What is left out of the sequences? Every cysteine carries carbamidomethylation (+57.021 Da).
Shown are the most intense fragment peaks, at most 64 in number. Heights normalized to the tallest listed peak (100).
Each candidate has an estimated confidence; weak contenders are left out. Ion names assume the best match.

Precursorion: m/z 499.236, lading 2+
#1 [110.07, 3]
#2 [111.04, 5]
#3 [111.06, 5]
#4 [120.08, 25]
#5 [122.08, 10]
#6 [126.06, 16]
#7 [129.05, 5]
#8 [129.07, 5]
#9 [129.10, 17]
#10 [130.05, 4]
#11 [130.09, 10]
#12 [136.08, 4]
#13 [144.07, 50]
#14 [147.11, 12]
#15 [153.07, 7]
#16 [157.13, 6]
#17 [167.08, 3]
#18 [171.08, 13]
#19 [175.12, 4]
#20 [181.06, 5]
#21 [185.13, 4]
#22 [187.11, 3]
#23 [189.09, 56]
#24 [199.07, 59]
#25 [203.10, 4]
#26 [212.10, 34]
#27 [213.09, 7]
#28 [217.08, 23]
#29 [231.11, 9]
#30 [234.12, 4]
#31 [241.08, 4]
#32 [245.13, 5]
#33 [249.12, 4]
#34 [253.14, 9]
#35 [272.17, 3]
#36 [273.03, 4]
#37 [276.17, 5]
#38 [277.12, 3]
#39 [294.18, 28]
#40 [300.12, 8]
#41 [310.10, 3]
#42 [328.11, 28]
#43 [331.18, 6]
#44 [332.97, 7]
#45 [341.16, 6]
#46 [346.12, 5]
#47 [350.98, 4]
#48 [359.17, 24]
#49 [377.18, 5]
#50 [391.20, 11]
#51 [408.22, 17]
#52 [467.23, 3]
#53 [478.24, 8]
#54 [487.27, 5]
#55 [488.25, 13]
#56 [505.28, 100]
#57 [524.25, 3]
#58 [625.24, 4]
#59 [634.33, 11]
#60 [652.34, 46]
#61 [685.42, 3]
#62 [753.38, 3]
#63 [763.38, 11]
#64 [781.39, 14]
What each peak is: [(120.08, "immonium F"), (129.10, "y1-H2O"), (130.09, "y1-NH3"), (147.11, "y1"), (189.09, "a2"), (199.07, "b2-H2O"), (212.10, "PN internal"), (217.08, "b2"), (245.13, "FP internal"), (249.12, "EF-CO internal"), (253.14, "y4 2+"), (276.17, "y2-H2O"), (277.12, "EF internal"), (294.18, "y2"), (328.11, "b3-H2O"), (346.12, "b3"), (359.17, "FPN internal"), (391.20, "y6 2+"), (408.22, "y3"), (487.27, "y4-H2O"), (488.25, "y4-NH3"), (505.28, "y4"), (652.34, "y5"), (763.38, "y6-H2O"), (781.39, "y6")]
Candidate: DTEFPNFK 0.99
Theoretical neutral mass: 996.4553 Da; Explained intensity: 68%; Backbone bonds with an ion: 6 of 7; From protein: Replication protein A 70 kDa DNA-binding subunit (RPA1, P27694); Organism: Homo sapiens; Measured neutral mass: 996.457 Da

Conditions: The specimen is from Homo sapiens. Ions fragmented via HCD.